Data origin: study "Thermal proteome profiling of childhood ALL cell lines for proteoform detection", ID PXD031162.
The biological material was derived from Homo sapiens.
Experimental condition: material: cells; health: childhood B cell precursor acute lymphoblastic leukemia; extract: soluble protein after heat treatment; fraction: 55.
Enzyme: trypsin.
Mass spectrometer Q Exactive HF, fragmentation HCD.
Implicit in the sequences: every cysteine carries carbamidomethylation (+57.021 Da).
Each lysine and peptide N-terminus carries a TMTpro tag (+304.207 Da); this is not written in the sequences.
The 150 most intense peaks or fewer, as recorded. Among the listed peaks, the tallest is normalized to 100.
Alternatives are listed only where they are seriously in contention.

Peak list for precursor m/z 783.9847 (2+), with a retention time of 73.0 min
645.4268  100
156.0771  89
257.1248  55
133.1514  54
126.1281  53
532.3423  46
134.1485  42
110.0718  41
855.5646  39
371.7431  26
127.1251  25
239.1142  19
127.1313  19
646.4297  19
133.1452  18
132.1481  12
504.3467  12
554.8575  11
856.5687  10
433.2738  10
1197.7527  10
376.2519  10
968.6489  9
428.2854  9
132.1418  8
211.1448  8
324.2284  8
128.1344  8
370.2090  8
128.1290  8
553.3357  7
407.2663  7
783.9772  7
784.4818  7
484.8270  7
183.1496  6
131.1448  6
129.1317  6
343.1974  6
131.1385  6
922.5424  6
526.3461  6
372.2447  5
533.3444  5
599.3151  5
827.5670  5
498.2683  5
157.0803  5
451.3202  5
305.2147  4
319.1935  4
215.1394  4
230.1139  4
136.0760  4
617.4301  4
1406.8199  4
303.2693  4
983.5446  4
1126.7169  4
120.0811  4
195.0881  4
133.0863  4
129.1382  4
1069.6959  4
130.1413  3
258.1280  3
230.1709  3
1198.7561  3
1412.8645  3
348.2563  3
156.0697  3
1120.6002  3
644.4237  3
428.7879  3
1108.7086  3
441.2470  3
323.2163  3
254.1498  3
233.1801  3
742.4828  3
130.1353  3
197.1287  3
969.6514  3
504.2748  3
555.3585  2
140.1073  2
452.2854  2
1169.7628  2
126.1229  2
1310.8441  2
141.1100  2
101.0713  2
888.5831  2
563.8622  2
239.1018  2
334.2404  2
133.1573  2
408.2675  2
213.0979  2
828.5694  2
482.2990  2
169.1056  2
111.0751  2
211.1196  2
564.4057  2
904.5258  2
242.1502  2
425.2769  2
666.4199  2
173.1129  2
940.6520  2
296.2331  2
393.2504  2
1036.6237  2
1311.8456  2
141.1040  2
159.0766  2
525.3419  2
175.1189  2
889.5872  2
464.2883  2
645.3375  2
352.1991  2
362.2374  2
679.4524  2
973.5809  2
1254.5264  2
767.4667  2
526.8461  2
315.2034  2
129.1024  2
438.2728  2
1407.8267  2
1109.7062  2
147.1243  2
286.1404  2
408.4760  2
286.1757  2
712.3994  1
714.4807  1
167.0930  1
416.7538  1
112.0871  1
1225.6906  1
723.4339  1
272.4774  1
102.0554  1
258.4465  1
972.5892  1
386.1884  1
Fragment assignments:
156.08  y1
257.12  y2
370.21  y3
441.25  y4
498.27  y5
599.32  y6
712.40  y7
922.54  y9
376.25  b1
433.27  b2
532.34  b3
645.43  b4
742.48  b5
855.56  b6
968.65  b7
1069.70  b8
1126.72  b9
1197.75  b10
1310.84  b11
239.11  y2-H2O
352.20  y3-H2O
904.53  y9-H2O
1108.71  b9-H2O
348.26  a1
504.35  a3
617.43  a4
714.48  a5
827.57  a6
940.65  a7
1169.76  a10
783.98  p^2
159.08  int. TG
183.15  int. LP-CO
197.13  int. LT-H2O
211.14  int. LP
215.14  int. LT
230.11  int. TGA
242.15  int. GAI
286.18  int. AIT
324.23  int. LPL
343.20  int. LTGA
425.28  int. PLLT
482.30  int. PLLTG
553.34  int. PLLTGA
110.07  Imm-H
305.21  cleaved tag
126.12  reporter
126.13  reporter
127.13  reporter
127.13  reporter
128.13  reporter
128.13  reporter
129.13  reporter
129.14  reporter
130.14  reporter
130.14  reporter
131.14  reporter
131.14  reporter
132.14  reporter
132.15  reporter
133.15  reporter
133.15  reporter
133.16  reporter
134.15  reporter
111.08  Imm-H 13C
157.08  y1 13C
258.13  y2 13C
533.34  b3 13C
646.43  b4 13C
784.48  p^2 13C
828.57  a6 13C
856.57  b6 13C
969.65  b7 13C
1109.71  b9-H2O 13C
1198.76  b10 13C
1311.85  b11 13C
Matches: {"AGVLPLLTGAITH": "very strong"}
Theoretical neutral mass: 1565.9466 Da
Precursor error: +5.3 ppm
Matched intensity: 80%
Bond coverage: 12 of 12
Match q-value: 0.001
Protein match: Armadillo repeat-containing protein 6 (ARMC6, Q6NXE6)
Residues: 219-231
Protein's organism: Homo sapiens
Termini: one end was not made by the enzyme
Order not shown by the fragments: none